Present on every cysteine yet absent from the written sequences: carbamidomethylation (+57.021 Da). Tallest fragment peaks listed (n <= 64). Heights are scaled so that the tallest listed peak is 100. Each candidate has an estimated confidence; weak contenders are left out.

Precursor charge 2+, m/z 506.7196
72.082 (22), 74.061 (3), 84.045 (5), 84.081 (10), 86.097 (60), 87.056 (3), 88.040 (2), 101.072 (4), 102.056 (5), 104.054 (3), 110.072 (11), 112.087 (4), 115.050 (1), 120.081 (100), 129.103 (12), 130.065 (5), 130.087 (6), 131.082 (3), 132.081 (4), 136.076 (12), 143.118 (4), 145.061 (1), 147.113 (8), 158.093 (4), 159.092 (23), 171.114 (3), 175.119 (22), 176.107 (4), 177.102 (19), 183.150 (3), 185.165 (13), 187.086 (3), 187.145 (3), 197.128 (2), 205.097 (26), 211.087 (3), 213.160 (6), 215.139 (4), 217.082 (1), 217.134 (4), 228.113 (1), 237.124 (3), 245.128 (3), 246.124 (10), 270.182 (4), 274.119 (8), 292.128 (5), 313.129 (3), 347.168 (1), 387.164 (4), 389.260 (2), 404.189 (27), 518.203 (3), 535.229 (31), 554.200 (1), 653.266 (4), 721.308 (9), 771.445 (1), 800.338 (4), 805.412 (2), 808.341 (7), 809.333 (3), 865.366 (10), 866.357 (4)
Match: FGSWMGGDR [99%]
Molecular formula: C44H61N13O13S
Calculated mass: 1011.4233 Da
Precursor mass error: +1.4 ppm
Intensity explained: 55%
Observed mass: 1011.425 Da
Order not fixed by the main ion series: G7-D8
Peak assignments: 120.08 = Imm-F, 535.23 = y5, 404.19 = y4, 205.10 = b2, 159.09 = Imm-W, 175.12 = y1, 177.10 = a2, 865.37 = y8, 721.31 = y6, 274.12 = b3-H2O, 808.34 = y7, 292.13 = b3, 112.09 = Imm-R-NH3, 158.09 = y1-NH3, 387.16 = y4-NH3, 518.20 = y5-NH3, 87.06 = int GG-CO, 104.05 = Imm-M, 187.09 = b2-H2O, 88.04 = Imm-D, 347.17 = y3, 115.05 = int GG, 145.06 = int GS

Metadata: Sample organism: Glycine max. Sample details: material: leaf; setting: growth chamber, vermiculite; time: 28 days after planting. Protease for the digest: trypsin. The data come from Q Exactive HF.